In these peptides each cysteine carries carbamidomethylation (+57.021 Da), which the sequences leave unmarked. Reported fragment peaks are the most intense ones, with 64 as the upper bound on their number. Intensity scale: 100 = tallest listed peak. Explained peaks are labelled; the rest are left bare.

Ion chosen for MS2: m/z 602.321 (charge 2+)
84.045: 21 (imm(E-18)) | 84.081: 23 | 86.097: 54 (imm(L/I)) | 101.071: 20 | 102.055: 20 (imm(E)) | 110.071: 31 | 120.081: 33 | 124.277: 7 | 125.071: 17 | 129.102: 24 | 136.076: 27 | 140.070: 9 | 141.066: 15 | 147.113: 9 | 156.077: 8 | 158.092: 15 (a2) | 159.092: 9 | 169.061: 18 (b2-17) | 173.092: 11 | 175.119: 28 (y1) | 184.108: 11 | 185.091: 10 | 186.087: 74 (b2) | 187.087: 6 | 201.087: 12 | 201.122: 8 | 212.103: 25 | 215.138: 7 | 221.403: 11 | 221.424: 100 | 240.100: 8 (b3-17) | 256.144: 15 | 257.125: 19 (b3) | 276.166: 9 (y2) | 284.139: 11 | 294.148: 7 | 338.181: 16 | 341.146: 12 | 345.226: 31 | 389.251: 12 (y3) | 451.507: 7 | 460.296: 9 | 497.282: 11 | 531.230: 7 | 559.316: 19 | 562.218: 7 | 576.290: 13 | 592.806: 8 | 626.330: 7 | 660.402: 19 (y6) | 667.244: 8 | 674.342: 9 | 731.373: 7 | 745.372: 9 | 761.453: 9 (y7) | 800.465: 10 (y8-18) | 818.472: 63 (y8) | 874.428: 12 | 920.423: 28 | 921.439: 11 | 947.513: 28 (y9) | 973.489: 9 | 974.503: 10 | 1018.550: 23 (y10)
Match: ANAEGTSLAITR
Probability: 99%
Molecular formula: C49H86N16O19
Calculated mass: 1202.6255 Da
Backbone bonds with an ion: 8 of 11
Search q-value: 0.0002
Neutral mass: 1202.627 Da
Order not fixed by the main ion series: A1-N2, S7-A9

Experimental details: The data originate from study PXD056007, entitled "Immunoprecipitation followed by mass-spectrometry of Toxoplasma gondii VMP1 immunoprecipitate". The specimen is from Toxoplasma gondii RH. The sample: strain: RH TIR1; material: tachyzoites grown in human foreskin fibroblasts; genotype: VMP1 auxin-inducible degron, HA-tagged; treatment: no auxin (IAA); time: 48 h post-infection; extract: anti-HA immunoprecipitate. Digestion was done with trypsin. Recorded with HCD fragmentation (instrument: Q Exactive HF).